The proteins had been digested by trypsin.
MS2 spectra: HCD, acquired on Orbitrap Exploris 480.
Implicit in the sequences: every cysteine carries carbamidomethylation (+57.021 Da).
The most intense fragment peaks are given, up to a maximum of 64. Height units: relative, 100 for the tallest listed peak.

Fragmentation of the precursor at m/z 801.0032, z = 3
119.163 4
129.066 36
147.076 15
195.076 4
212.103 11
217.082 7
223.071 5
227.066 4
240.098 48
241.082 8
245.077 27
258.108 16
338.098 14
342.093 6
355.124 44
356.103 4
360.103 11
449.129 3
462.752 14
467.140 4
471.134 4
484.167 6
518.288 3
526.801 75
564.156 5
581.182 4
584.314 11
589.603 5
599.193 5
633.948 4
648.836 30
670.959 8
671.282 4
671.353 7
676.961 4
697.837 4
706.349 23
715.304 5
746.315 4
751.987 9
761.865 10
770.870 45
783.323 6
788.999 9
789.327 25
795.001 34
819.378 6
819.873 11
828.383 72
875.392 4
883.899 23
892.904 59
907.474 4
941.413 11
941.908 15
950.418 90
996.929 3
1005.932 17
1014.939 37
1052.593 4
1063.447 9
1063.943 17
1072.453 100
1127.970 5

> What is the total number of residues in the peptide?
Residue count: 20.

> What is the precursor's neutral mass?
2399.988 Da, found by subtracting 1.00728 from the m/z and multiplying the difference by 3.

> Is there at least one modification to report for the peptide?
No, nothing to report.

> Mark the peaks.
- y18^2, 1072.453
- y16^2, 950.418
- y9^2, 526.801
- y14^2, 828.383
- y15^2, 892.904
- b2-18, 240.098
- y13^2, 770.870
- b3-18, 355.124
- y17^2, 1014.939
- y1-18, 129.066
- precursor-18^3, 795.001
- y11^2, 648.836
- int. DE, 245.077
- y12^2, 706.349
- y15-18^2, 883.899
- y17-18^2, 1005.932
- y18-17^2, 1063.943
- b2, 258.108
- y1, 147.076
- y16-17^2, 941.908
- y8^2, 462.752
- int. DED, 360.103
- y10^2, 584.314
- y16-18^2, 941.413
- y14-17^2, 819.873
- y13-18^2, 761.865
- y18-18^2, 1063.447
- b2-17, 241.082
- y2-17, 217.082
- y14-18^2, 819.378
- int. DED-18, 342.093
- b4-18, 484.167
- y18^3, 715.304
- b5-18, 599.193
- b19^2, 1127.970
- y9, 1052.593
- y17^3, 676.961
- int. DE-18, 227.066
- y8-17, 907.474
- y12-17^2, 697.837
- y9-17^2, 518.288

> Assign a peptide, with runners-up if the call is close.
EQDEDEDEDEDKPRPSRPSQ (99%)